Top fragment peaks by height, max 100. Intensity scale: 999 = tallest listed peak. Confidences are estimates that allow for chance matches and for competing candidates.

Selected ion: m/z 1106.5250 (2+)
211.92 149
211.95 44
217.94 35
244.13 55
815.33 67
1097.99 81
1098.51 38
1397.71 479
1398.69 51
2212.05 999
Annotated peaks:
m/z 1397.71: y14
m/z 244.13: b3 +GSV
m/z 815.33: b8
m/z 1097.99: parent-NH3 2+
m/z 2212.05: parent
Call: GSVMNPNDHPHGGGEGRAPIGR
Assignment confidence: about even, 60%
Other contenders: nothing close
Neutral mass: 2211.035 Da

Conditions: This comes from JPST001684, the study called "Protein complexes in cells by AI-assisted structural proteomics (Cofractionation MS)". The analysed material came from Bacillus subtilis subsp. subtilis str. 168. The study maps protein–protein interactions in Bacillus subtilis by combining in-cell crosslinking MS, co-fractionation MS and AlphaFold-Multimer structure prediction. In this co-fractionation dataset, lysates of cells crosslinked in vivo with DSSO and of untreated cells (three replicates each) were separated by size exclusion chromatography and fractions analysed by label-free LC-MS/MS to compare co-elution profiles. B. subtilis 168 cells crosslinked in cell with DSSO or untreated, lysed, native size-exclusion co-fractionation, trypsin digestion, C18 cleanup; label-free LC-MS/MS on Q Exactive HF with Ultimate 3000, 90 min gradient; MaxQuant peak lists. Conditions of this sample: strain: 168. For digestion, trypsin was used.